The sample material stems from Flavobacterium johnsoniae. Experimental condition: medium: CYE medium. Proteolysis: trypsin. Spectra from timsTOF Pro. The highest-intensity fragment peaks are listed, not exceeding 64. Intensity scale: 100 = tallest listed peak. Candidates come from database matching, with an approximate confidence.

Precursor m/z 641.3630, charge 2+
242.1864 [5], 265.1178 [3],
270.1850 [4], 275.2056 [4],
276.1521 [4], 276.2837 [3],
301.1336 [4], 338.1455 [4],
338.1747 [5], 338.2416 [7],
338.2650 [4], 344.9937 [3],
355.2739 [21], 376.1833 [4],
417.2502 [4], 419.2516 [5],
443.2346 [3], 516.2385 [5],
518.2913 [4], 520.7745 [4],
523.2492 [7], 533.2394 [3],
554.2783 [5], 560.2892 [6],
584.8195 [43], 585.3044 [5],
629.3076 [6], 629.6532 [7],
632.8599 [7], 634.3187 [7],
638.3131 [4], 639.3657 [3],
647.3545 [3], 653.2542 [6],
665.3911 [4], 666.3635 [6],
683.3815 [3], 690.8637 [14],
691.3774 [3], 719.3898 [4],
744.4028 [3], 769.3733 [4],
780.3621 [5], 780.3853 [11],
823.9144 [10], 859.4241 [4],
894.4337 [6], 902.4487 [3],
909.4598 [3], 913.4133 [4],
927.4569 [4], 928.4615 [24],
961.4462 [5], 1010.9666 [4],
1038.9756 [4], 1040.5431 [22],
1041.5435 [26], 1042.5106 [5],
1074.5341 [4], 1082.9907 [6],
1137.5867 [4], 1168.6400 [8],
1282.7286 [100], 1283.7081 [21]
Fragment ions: 275.2056 y2 +KK, 518.2913 y4 +NE, 780.3853 y6 +DF, 927.4569 y7 +F, 1040.5431 y8 +L, 520.7745 y8++, 1168.6400 y9 +K, 584.8195 y9++, 242.1864 b2 +IK, 355.2739 b3 +L, 647.3545 y5-H2O, 909.4598 y7-H2O, 338.2416 b3-NH3, 632.8599 precursor-NH3++, 1041.5435 y8 isotope
ID: IKLFDFNEKK
Est. probability: 0.99
Modified residues: none
Calculated monoisotopic mass: 1280.7129 Da
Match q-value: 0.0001
Source protein: Kdo domain containing protein (SAMN05444388_105263, A0A1M5P7I4)
Residues: 38-47
Protein's organism: Flavobacterium johnsoniae
Stretches of unproven order: D5-F6, N7-E8